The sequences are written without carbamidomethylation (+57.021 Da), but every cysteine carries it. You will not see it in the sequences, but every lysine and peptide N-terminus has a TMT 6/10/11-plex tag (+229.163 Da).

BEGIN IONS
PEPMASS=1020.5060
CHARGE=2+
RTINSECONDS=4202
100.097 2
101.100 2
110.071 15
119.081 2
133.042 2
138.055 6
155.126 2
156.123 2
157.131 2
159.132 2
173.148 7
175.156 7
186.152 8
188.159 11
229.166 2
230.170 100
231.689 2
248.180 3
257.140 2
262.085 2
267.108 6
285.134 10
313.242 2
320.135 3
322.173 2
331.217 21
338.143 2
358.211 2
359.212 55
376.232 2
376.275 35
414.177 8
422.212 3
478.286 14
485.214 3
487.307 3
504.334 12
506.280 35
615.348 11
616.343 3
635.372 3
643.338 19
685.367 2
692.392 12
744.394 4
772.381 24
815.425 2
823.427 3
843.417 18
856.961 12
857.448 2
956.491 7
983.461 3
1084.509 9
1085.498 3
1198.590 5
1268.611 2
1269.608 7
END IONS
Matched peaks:
y1	376.28
y2	504.33
y3	635.37
y4	692.39
y5	823.43
y6	983.46
y7	1084.51
b1	359.21
b2	506.28
b3	643.34
b4	772.38
b5	843.42
b6	956.49
y2-NH3	487.31
a1	331.22
a2	478.29
a3	615.35
a5	815.43
int. FH-CO	257.14
int. TC	262.09
int. HE	267.11
int. FH	285.13
int. HEA-H2O	320.14
int. HEA	338.14
int. FHE	414.18
int. FHEA	485.21
Imm-H	110.07
Imm-C(cam)	133.04
intact tag	230.17
Call: EFHEAITCMGMQK
Assignment confidence: secure
PTMs: only the fixed ones; Formula: C82[13C]8H144N20[15N]2O25S3; Theoretical neutral mass: 2039.0044 Da; Cleavages seen: 12 of 12; Residues whose order the peaks leave open: none

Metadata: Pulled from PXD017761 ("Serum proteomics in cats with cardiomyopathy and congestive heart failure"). The material is from Felis catus. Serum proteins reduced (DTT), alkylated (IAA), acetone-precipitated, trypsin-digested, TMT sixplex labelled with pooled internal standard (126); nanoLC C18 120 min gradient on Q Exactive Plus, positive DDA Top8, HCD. Sample conditions: material: serum. The peptides come from proteins digested with trypsin.